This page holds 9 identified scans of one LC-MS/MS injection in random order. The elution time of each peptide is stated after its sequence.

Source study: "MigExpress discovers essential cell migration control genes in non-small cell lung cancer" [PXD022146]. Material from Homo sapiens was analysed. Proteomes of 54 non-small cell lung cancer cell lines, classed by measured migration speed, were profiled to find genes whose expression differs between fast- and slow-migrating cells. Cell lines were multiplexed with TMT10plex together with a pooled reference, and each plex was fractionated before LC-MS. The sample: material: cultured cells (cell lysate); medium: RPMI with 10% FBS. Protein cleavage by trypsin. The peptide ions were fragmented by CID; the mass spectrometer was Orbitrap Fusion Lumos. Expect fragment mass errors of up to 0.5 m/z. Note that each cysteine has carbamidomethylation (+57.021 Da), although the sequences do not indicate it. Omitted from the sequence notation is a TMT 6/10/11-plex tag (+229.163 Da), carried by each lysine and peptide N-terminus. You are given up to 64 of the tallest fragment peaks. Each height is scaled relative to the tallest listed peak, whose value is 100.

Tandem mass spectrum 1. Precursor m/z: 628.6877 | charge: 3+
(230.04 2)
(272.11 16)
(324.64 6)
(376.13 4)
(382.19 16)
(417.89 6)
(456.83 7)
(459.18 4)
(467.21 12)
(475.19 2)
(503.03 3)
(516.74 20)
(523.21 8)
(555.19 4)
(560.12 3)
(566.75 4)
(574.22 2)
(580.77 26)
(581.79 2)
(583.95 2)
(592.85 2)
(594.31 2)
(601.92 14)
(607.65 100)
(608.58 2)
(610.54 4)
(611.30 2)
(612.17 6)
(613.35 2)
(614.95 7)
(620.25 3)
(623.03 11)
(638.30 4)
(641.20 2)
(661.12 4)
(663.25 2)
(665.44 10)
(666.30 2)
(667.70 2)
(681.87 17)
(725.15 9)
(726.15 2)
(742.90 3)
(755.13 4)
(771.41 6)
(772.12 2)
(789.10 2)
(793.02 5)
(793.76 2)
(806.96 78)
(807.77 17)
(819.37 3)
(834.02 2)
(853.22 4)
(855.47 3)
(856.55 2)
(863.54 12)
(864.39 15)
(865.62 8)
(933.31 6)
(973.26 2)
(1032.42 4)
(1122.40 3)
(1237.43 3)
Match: LGCPSVEKPGEPR 99%
Ion assignments: 272.11 y2 +PR, 555.19 y5 +PGE, 456.83 y6 2+ +K, 771.41 y12 2+, 665.44 b8 2+, 806.96 b11 2+ +PGE, 855.47 b12 2+ +P, 382.19 b2-H2O, 623.03 precursor-H2O 3+
RT: 21.6 min

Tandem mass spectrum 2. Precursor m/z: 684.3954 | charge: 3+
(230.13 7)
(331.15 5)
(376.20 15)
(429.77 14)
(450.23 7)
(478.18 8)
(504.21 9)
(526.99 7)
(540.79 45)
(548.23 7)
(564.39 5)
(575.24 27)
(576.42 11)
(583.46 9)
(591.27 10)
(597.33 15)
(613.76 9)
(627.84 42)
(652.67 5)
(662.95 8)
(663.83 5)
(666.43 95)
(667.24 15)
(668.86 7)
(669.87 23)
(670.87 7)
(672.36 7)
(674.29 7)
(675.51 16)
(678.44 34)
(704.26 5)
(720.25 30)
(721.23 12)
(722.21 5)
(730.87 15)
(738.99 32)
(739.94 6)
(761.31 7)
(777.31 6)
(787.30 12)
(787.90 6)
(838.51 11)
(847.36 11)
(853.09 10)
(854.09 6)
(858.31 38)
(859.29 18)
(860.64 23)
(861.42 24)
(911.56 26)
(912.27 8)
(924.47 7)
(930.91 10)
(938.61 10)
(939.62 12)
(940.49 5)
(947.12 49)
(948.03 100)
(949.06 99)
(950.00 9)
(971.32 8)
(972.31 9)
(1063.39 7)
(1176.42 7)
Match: TFLEGFRLPGEAQK 99%
Ion assignments: 376.20 y1 +K, 504.21 y2 +Q, 575.24 y3 +A, 704.26 y4 +E, 761.31 y5 +G, 858.31 y6 +P, 429.77 y6 2+, 971.32 y7 +L, 564.39 y8 2+ +R, 666.43 y10 2+ +GF, 730.87 y11 2+ +E, 787.30 y12 2+ +L, 861.42 y13 2+ +F, 331.15 b1 +T, 478.18 b2 +F, 591.27 b3 +L, 720.25 b4 +E, 777.31 b5 +G, 924.47 b6 +F, 540.79 b7 2+ +R, 597.33 b8 2+ +L, 674.29 b10 2+ +PG, 738.99 b11 2+ +E, 838.51 b13 2+ +AQ, 450.23 a2, 678.44 precursor-H2O 3+, 576.42 y3 iso1, 721.23 b4 iso1, 859.29 y6 iso1
RT: 40.2 min

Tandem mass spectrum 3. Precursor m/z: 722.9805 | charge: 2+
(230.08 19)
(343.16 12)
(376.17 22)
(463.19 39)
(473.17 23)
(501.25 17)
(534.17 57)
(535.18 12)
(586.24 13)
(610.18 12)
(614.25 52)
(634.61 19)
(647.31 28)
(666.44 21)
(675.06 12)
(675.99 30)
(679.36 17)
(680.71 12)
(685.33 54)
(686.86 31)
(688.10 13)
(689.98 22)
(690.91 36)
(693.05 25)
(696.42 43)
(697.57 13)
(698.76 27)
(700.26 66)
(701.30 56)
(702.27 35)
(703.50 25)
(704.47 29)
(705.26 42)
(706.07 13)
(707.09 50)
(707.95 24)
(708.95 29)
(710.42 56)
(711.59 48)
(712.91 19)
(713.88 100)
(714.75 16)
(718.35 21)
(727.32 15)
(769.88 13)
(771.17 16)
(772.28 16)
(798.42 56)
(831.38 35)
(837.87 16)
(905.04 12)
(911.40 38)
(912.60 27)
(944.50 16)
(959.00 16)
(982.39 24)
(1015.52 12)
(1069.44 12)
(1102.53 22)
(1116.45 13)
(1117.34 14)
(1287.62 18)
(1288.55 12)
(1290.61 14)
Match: LSALLALASK 99%
Ion assignments: 376.17 y1 +K, 463.19 y2 +S, 534.17 y3 +A, 647.31 y4 +L, 718.35 y5 +A, 831.38 y6 +L, 944.50 y7 +L, 1015.52 y8 +A, 1102.53 y9 +S, 343.16 b1 +L, 501.25 b3 +SA, 614.25 b4 +L, 727.32 b5 +L, 798.42 b6 +A, 911.40 b7 +L, 982.39 b8 +A, 1069.44 b9 +S, 473.17 a3, 586.24 a4, 713.88 precursor-H2O 2+, 535.18 y3 iso1, 912.60 b7 iso1
RT: 53.3 min

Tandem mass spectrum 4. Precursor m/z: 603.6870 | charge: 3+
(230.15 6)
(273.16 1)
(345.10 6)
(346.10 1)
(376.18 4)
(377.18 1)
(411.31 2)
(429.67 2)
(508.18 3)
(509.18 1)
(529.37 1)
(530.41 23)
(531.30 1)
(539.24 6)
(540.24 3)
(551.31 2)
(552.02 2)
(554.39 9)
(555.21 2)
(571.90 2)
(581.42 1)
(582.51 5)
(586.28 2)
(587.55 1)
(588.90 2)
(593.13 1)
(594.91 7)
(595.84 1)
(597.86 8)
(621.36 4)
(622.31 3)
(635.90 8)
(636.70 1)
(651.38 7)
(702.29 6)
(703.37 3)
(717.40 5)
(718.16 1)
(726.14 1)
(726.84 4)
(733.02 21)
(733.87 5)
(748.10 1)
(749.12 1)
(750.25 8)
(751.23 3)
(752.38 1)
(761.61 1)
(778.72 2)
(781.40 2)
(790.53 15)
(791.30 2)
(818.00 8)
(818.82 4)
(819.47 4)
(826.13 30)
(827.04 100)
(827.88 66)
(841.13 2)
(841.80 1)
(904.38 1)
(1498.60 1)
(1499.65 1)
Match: DYLEKYYK 99%
Ion assignments: 376.18 y1 +K, 539.24 y2 +Y, 702.29 y3 +Y, 530.41 y4 2+ +K, 594.91 y5 2+ +E, 651.38 y6 2+ +L, 733.02 y7 2+ +Y, 345.10 b1 +D, 508.18 b2 +Y, 621.36 b3 +L, 750.25 b4 +E, 554.39 b5 2+ +K, 635.90 b6 2+ +Y, 717.40 b7 2+ +Y, 597.86 precursor-H2O 3+, 377.18 y1 iso1, 509.18 b2 iso1, 703.37 y3 iso1, 751.23 b4 iso1
RT: 28.9 min

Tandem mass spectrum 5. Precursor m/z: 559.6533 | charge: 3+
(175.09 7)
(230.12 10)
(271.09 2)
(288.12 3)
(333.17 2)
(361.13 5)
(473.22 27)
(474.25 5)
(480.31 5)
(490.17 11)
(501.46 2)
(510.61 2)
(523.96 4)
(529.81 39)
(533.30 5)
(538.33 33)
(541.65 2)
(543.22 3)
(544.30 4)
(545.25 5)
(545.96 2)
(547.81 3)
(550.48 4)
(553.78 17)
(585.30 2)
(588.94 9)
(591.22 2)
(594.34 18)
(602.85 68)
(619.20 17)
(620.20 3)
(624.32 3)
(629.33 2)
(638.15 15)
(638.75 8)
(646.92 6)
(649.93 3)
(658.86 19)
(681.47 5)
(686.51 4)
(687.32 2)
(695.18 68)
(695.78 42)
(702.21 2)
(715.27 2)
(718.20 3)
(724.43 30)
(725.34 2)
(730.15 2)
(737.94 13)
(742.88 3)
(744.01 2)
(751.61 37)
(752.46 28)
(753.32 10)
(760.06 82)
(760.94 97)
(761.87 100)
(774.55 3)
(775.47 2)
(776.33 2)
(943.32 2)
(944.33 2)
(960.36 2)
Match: MEEVKEANIR 99%
Ion assignments: 175.09 y1 +R, 288.12 y2 +I, 473.22 y4 +AN, 480.31 y6 2+ +KE, 529.81 y7 2+ +V, 658.86 y9 2+ +EE, 361.13 b1 +M, 490.17 b2 +E, 619.20 b3 +E, 718.20 b4 +V, 538.33 b5 2+ +K, 602.85 b6 2+ +E, 638.15 b7 2+ +A, 695.18 b8 2+ +N, 751.61 b9 2+ +I, 271.09 y2-NH3, 333.17 a1, 591.22 a3, 553.78 precursor-H2O 3+, 474.25 y4 iso1, 620.20 b3 iso1
RT: 22.1 min

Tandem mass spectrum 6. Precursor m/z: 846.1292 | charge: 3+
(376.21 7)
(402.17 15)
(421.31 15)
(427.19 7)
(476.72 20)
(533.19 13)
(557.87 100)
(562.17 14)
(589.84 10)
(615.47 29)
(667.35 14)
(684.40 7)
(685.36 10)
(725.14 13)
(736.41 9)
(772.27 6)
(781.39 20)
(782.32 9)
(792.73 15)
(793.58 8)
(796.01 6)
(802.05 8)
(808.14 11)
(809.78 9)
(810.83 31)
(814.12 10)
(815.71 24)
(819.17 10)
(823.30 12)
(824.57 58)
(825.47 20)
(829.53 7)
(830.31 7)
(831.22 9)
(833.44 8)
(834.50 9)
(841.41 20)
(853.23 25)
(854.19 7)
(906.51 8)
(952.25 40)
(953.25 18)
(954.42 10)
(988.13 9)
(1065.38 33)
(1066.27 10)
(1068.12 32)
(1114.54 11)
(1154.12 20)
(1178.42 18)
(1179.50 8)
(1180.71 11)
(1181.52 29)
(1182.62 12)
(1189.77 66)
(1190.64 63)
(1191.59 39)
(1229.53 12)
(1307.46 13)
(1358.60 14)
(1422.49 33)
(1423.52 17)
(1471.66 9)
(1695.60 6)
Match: GDCYQVLIEDCIPVLKR 99%
Ion assignments: 841.41 y5, 421.31 y5 2+, 1114.54 y7 +CI, 557.87 y7 2+, 1229.53 y8 +D, 615.47 y8 2+, 1358.60 y9 +E, 1471.66 y10 +I, 736.41 y10 2+, 792.73 y11 2+ +L, 906.51 y13 2+ +QV, 988.13 y14 2+ +Y, 1068.12 y15 2+ +C, 402.17 b2 +GD, 725.14 b4 +CY, 853.23 b5 +Q, 427.19 b5 2+, 952.25 b6 +V, 476.72 b6 2+, 1065.38 b7 +L, 533.19 b7 2+, 1178.42 b8 +I, 589.84 b8 2+, 1307.46 b9 +E, 1422.49 b10 +D, 1695.60 b12 +CI, 1181.52 b16 2+, 833.44 y12-H2O 2+, 562.17 b3 or y12 3+, 854.19 b5 iso1, 953.25 b6 iso1, 1066.27 b7 iso1, 1179.50 b8 iso1, 1423.52 b10 iso1
RT: 40.8 min

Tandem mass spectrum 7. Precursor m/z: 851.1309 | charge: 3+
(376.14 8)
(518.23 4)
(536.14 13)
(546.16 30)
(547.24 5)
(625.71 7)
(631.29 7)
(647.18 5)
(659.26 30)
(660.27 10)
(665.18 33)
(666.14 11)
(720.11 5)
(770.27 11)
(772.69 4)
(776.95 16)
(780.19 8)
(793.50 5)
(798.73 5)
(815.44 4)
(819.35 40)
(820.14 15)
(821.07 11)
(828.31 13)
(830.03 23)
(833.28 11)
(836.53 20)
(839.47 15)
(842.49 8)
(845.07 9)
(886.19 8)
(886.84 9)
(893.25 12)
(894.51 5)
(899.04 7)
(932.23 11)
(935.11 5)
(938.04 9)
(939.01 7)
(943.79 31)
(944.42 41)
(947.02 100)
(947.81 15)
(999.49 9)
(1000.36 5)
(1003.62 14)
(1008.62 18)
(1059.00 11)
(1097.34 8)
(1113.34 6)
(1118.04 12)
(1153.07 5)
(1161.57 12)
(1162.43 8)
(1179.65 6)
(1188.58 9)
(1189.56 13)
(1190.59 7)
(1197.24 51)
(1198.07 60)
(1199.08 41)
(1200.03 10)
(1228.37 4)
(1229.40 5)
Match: STQLPGGENSTKLDECK 99%
Ion assignments: 376.14 y1 +K, 536.14 y2 +C, 665.18 y3 +E, 780.19 y4 +D, 893.25 y5 +L, 776.95 y9 2+, 947.02 y13 2+, 1003.62 y14 2+ +L, 1118.04 y16 2+ +TQ, 546.16 b3 +STQ, 659.26 b4 +L, 1113.34 b9, 830.03 b12 2+ +STK, 886.84 b13 2+ +L, 944.42 b14 2+ +D, 1008.62 b15 2+ +E, 647.18 y3-H2O, 938.04 y13-H2O 2+, 631.29 a4, 999.49 b8 or b15-H2O 2+, 845.07 precursor-H2O 3+, 547.24 b3 iso1, 660.27 b4 iso1, 666.14 y3 iso1
RT: 22.4 min

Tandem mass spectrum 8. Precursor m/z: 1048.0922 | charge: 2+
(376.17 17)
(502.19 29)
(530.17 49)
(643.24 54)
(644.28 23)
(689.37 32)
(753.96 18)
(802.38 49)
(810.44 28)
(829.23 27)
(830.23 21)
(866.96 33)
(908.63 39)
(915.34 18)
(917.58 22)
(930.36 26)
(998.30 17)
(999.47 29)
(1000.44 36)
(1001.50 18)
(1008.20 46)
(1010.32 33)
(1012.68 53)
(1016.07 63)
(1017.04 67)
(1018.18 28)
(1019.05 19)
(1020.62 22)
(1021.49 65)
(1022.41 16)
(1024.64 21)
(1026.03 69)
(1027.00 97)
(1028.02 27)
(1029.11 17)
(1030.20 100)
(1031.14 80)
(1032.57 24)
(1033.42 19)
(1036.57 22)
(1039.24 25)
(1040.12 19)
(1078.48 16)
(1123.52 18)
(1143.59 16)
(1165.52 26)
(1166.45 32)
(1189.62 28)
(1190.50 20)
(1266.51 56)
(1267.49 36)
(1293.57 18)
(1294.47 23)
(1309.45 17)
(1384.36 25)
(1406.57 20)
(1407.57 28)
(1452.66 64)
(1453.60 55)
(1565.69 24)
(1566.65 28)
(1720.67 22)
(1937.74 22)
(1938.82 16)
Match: NWIWTSYIINQAK 99%
Ion assignments: 376.17 y1 +K, 689.37 y4 +NQA, 802.38 y5 +I, 915.34 y6 +I, 1078.48 y7 +Y, 1165.52 y8 +S, 1266.51 y9 +T, 1452.66 y10 +W, 1565.69 y11 +I, 530.17 b2 +NW, 643.24 b3 +I, 829.23 b4 +W, 930.36 b5 +T, 1293.57 b8 +SYI, 1406.57 b9 +I, 999.47 b6-H2O, 1000.44 b6-NH3, 502.19 a2, 1039.24 precursor-H2O 2+, 644.28 b3 iso1, 1001.50 b6-NH3 iso1, 1267.49 y9 iso1, 1453.60 y10 iso1, 1566.65 y11 iso1
RT: 48.2 min

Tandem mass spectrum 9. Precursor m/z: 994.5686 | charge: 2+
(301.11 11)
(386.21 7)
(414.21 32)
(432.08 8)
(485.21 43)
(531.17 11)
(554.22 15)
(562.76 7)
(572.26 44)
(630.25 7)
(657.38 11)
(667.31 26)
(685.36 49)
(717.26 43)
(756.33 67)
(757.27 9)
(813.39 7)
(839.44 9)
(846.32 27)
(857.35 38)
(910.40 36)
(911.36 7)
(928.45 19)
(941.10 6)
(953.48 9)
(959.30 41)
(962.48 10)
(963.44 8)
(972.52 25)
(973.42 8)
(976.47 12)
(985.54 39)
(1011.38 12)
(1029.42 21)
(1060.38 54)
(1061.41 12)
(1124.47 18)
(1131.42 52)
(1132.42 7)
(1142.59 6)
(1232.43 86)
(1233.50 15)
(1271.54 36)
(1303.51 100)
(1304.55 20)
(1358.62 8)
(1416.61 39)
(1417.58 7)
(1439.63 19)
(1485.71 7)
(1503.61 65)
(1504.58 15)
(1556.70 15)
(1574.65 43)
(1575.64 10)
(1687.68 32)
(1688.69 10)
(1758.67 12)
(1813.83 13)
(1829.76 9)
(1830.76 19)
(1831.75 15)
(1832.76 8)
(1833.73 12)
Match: ALASLATATLESVVQER 99%
Ion assignments: 432.08 y3 +QER, 531.17 y4 +V, 630.25 y5 +V, 717.26 y6 +S, 846.32 y7 +E, 959.30 y8 +L, 1060.38 y9 +T, 1131.42 y10 +A, 1232.43 y11 +T, 1303.51 y12 +A, 1416.61 y13 +L, 1503.61 y14 +S, 1574.65 y15 +A, 1687.68 y16 +L, 301.11 b1 +A, 414.21 b2 +L, 485.21 b3 +A, 572.26 b4 +S, 685.36 b5 +L, 756.33 b6 +A, 857.35 b7 +T, 928.45 b8 +A, 1029.42 b9 +T, 1142.59 b10 +L, 1271.54 b11 +E, 1358.62 b12 +S, 1556.70 b14 +VV, 1813.83 b16 +QE, 1485.71 y14-H2O, 554.22 b4-H2O, 667.31 b5-H2O, 839.44 b7-H2O, 910.40 b8-H2O, 1011.38 b9-H2O, 1124.47 b10-H2O, 1439.63 b13-H2O, 386.21 a2, 657.38 a5, 985.54 precursor-H2O 2+, 757.27 b6 iso1, 1061.41 y9 iso1, 1132.42 y10 iso1, 1233.50 y11 iso1, 1304.55 y12 iso1, 1417.58 y13 iso1, 1504.58 y14 iso1, 1575.64 y15 iso1, 1688.69 y16 iso1
RT: 55.7 min